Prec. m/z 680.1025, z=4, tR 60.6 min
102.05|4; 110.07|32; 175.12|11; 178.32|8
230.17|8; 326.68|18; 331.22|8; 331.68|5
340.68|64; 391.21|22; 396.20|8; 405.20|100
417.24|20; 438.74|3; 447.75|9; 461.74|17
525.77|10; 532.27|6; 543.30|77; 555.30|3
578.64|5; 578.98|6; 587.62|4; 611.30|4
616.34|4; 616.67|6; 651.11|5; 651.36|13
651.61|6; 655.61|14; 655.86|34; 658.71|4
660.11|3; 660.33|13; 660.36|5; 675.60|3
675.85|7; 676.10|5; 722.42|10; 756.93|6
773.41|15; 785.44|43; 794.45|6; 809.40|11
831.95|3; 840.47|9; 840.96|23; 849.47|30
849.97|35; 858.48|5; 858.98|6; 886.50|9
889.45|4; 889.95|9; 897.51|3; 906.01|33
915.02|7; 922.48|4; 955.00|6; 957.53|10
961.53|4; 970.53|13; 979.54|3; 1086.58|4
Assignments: 175.12: y_1 | 417.24: y_3 | 532.27: y_4 | 660.33: y_5 | 773.41: y_6 | 886.50: y_7 | 957.53: y_8 | 1086.58: y_9 | 722.42: y_10++ | 955.00: y_14++ | 331.22: b_1 | 543.30: b_3 | 340.68: b_4++ | 809.40: b_5 | 405.20: b_5++ | 922.48: b_6 | 461.74: b_6++ | 525.77: b_7++ | 587.62: b_11+++ | 611.30: b_12+++ | 756.93: y_11-H3PO4++ | 785.44: y_12-H3PO4++ | 849.47: y_13-H3PO4++ | 889.45: y_13-H2O++ | 889.95: y_13-NH3++ | 906.01: y_14-H3PO4++ | 970.53: y_15-H3PO4++ | 331.68: b_4-H2O++ | 396.20: b_5-H2O++ | 831.95: b_11-H3PO4++ | 655.61: parent-H3PO4++++ | 675.60: parent-H2O++++ | 675.85: parent-NH3++++ | 102.05: E immonium | 110.07: H immonium | 230.17: whole tag | 655.86: parent-H3PO4++++ M+1 | 676.10: parent-NH3++++ M+1 | 849.97: y_13-H3PO4++ M+1
Possible identities:
- (tmt)-TPDHEIQGS(ph)K(tmt)EALIQDLER - 0.99
PTMs: a TMT 6/10/11-plex tag on the N-terminus, phosphorylation on S9 and a TMT 6/10/11-plex tag on K10 | Chemical formula: C108[13C]8H192N29[15N]2O41P | Calculated mass: 2716.3839 Da | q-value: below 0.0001 | Source protein: Myotilin (Myot, Q9JIF9) | Position in protein: 144-162 | Protein's organism: Mus musculus | Order not shown by the fragments: P2-D3, G8-S9, L17-E18

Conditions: Source organism: Mus musculus. The study asks how the natural compound Corylin delays aging in mice, using proteome, phosphoproteome and lysine acetylome profiling of quadriceps, kidney and liver from male and female mice. Young, aged, and aged Corylin-treated mice are compared, with samples multiplexed by TMT 10-plex labeling alongside a pooled reference channel. These runs are the phosphoproteome part. Conditions of this sample: strain: C57BL/6J; material: quadriceps muscle; extract: TiO2 phosphopeptide enrichment (acetyl-lysine flow-through); sex: female; mixed groups: young, aged, aged + Corylin, pooled reference. Peptides were produced with trypsin as the protease. Recorded on Orbitrap Fusion Lumos.